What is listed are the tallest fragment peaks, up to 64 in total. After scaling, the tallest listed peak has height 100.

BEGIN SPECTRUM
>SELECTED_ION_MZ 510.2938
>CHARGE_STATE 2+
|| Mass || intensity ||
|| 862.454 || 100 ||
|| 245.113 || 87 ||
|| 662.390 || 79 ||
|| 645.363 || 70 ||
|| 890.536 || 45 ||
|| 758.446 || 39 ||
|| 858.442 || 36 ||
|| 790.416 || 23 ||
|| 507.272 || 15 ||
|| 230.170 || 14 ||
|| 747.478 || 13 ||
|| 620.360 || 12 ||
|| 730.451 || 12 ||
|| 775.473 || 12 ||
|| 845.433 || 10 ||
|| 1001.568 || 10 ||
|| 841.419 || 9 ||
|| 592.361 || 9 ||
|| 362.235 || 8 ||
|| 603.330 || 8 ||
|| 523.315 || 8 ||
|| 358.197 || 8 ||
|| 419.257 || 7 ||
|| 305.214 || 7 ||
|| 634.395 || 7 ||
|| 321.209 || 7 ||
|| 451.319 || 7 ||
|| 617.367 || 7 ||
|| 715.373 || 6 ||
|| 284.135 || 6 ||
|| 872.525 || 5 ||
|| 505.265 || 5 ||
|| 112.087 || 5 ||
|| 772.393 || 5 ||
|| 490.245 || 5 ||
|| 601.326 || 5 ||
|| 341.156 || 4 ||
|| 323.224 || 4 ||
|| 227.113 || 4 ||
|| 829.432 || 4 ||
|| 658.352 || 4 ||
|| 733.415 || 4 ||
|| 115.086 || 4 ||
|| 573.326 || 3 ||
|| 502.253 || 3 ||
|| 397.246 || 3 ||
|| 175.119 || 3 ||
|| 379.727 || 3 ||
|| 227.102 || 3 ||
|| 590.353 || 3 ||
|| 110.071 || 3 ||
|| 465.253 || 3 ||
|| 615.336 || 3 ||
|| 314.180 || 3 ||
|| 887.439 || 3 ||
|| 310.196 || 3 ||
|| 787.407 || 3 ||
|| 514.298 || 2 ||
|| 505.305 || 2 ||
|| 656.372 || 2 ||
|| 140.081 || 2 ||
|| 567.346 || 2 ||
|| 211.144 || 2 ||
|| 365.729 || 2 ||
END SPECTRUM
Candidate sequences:
#1 [TMTpro]-GGSRLPE | 0.99
Modifications: a TMTpro tag on the N-terminus
Calculated mass: 1018.5732 Da
Matched intensity: 46%
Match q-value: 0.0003
Source protein: Translocator protein (Tspo, P50637)
Residues: 163-169
Protein's organism: Mus musculus
Identified fragments:
mz,ion
112.087,imm. R-NH3
211.144,internal LP
227.102,y2-H2O
245.113,y2
305.214,whole tag
358.197,y3
362.235,b1
379.727,b5-NH3²⁺
419.257,b2
514.298,y4
601.326,y5
634.395,a4
645.363,b4-NH3
658.352,y6
662.390,b4
747.478,a5
758.446,b5-NH3
775.473,b5
872.525,b6

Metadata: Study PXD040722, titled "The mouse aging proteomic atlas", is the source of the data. The origin of the sample is Mus musculus. Experimental condition: strain: C57BL/6J; genotype: wild type; mixed in run: ages 6, 15, 24 and 30 months. Enzyme: trypsin. The data come from Orbitrap Fusion Lumos.